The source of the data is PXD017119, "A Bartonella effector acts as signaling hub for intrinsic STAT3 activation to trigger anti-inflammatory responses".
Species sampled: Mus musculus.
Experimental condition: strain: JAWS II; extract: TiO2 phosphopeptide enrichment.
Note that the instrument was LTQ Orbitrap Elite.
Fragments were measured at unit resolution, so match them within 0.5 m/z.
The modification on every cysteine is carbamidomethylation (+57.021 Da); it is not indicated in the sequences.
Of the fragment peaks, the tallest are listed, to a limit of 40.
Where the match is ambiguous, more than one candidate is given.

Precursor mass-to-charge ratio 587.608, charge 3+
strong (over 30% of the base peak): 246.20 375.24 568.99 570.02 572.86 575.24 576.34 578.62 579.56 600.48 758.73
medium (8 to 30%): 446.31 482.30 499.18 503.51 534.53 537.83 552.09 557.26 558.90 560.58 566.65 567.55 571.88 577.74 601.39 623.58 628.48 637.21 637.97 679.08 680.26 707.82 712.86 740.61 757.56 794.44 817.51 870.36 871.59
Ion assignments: nothing assigned
Top candidate: none found
Precursor neutral mass: 1759.802 Da